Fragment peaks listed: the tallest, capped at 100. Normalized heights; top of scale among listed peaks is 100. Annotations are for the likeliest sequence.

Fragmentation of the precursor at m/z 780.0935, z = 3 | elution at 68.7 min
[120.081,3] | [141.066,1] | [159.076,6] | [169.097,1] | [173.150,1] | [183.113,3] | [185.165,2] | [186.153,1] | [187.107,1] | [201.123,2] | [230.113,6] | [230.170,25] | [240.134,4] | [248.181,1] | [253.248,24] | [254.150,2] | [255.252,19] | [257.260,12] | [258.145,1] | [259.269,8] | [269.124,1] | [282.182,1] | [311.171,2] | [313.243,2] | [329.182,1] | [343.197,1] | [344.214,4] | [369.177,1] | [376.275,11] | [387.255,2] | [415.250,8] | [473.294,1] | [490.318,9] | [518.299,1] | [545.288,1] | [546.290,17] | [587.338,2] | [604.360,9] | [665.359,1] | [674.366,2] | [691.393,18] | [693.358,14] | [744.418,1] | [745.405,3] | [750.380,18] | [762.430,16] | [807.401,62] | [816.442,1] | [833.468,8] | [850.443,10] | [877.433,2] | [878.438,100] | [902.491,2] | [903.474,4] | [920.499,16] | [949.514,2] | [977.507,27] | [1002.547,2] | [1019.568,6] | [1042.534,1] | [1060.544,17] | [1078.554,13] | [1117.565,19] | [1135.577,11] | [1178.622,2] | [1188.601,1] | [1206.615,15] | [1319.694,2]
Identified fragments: y(1) at 376.28; y(2) at 490.32; y(3) at 604.36; y(4) at 691.39; y(5) at 762.43; y(6) at 833.47; y(7) at 920.50; y(8) at 1019.57; b(1) at 344.21; b(2) at 415.25; b(3) at 546.29; b(4) at 693.36; b(5) at 750.38; b(6) at 807.40; b(7) at 878.44; b(8) at 977.51; b(9) at 1078.55; b(10) at 1135.58; b(11) at 1206.62; b(12) at 1319.69; y(2)-17 at 473.29; y(3)-17 at 587.34; y(4)-17 at 674.37; y(5)-18 at 744.42; y(5)-17 at 745.41; y(6)-17 at 816.44; y(7)-18 at 902.49; y(7)-17 at 903.47; y(8)-17 at 1002.55; b(9)-18 at 1060.54; b(10)-18 at 1117.57; b(11)-18 at 1188.60; a(2) at 387.26; a(3) at 518.30; a(4) at 665.36; a(7) at 850.44; a(8) at 949.51; a(11) at 1178.62; int. TG-18 at 141.07; int. TG at 159.08; int. VS-18 at 169.10; int. VT-18 at 183.11; int. VS at 187.11; int. VT at 201.12; int. TGA at 230.11; int. VTG-18 at 240.13; int. VTG at 258.15; int. GAVT at 329.18; int. TGAL at 343.20; immonium F at 120.08; cleaved tag at 230.17
Best hit: [+229.1629]-NAMFGGAVTGALVSAASNNK[+229.1629]
Confidence: 99%
Calculated monoisotopic mass: 2337.2517 Da
Matched intensity: 86%
Cleavages seen: 19 of 19
Residues whose order the peaks leave open: none

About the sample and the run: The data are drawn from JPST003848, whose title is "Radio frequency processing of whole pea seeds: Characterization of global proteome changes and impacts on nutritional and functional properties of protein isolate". The sample comes from Lathyrus oleraceus subsp. oleraceus. Conditions of this sample: material: seed protein isolate. The digesting enzyme was trypsin. Run on Q Exactive.